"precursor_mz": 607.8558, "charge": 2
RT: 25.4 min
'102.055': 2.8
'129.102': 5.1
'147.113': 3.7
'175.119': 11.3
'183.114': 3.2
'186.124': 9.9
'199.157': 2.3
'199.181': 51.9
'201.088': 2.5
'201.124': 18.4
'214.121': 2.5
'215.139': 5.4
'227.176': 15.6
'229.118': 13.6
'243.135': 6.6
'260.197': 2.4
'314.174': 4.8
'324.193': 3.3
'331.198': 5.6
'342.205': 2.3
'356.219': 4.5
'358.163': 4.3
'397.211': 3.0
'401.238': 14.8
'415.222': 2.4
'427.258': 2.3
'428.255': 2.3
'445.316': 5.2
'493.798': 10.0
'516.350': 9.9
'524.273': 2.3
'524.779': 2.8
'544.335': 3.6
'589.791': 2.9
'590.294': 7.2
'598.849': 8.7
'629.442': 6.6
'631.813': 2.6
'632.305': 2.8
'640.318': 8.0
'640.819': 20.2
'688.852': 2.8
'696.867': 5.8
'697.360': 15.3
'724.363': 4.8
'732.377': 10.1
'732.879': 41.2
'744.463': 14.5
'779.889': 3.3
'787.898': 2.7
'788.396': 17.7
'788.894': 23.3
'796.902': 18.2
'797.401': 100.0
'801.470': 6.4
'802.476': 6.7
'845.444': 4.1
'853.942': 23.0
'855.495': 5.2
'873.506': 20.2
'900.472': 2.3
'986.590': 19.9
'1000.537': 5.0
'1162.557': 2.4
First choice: EVIEDIAGKIK, 99%
Modified residues: none
Calculated mass: 1213.6918 Da
Mass error: +4.3 ppm
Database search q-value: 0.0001
Protein: Aspartate carbamoyltransferase catalytic subunit (pyrB, Q6LWQ0)
Residues: 194-204
Organism: Methanococcus maripaludis
Measured neutral mass: 1213.697 Da
Residues whose order the peaks leave open: E1-V2, G8-K9
Peaks accounted for:
'102.055': 2.8 <a1>
'129.102': 5.1 <y1-H2O>
'147.113': 3.7 <y1>
'175.119': 11.3 <none>
'183.114': 3.2 <none>
'186.124': 9.9 <none>
'199.157': 2.3 <none>
'199.181': 51.9 <none>
'201.088': 2.5 <none>
'201.124': 18.4 <a2>
'214.121': 2.5 <none>
'215.139': 5.4 <none>
'227.176': 15.6 <none>
'229.118': 13.6 <b2>
'243.135': 6.6 <none>
'260.197': 2.4 <y2>
'314.174': 4.8 <none>
'324.193': 3.3 <b3-H2O>
'331.198': 5.6 <none>
'342.205': 2.3 <b3>
'356.219': 4.5 <none>
'358.163': 4.3 <internal IED>
'397.211': 3.0 <none>
'401.238': 14.8 <none>
'415.222': 2.4 <none>
'427.258': 2.3 <none>
'428.255': 2.3 <y8-H2O^2>
'445.316': 5.2 <y4>
'493.798': 10.0 <y9^2>
'516.350': 9.9 <y5>
'524.273': 2.3 <none>
'524.779': 2.8 <none>
'544.335': 3.6 <none>
'589.791': 2.9 <none>
'590.294': 7.2 <none>
'598.849': 8.7 <precursor-H2O^2>
'629.442': 6.6 <y6>
'631.813': 2.6 <none>
'632.305': 2.8 <none>
'640.318': 8.0 <none>
'640.819': 20.2 <none>
'688.852': 2.8 <none>
'696.867': 5.8 <none>
'697.360': 15.3 <none>
'724.363': 4.8 <none>
'732.377': 10.1 <none>
'732.879': 41.2 <none>
'744.463': 14.5 <y7>
'779.889': 3.3 <none>
'787.898': 2.7 <none>
'788.396': 17.7 <none>
'788.894': 23.3 <none>
'796.902': 18.2 <none>
'797.401': 100.0 <none>
'801.470': 6.4 <none>
'802.476': 6.7 <none>
'845.444': 4.1 <none>
'853.942': 23.0 <none>
'855.495': 5.2 <y8-H2O>
'873.506': 20.2 <y8>
'900.472': 2.3 <none>
'986.590': 19.9 <y9>
'1000.537': 5.0 <none>
'1162.557': 2.4 <none>
Probably mixed in: IIEALTMMDKENVRR (3+, m/z 606.99): 175.119 -> y1, 227.176 -> b2, 356.219 -> b3, 427.258 -> b4, 544.335 -> y4, 801.470 -> y6

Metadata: Species in the dataset: Nitratidesulfovibrio vulgaris str. Hildenborough and Methanococcus maripaludis S2. The sample: treatment: monoculture; material: whole cells; medium: CCMA medium, anaerobic, 37 °C; time: stationary phase. Protease used: trypsin. Instrument and fragmentation method: Orbitrap Exploris 480, HCD.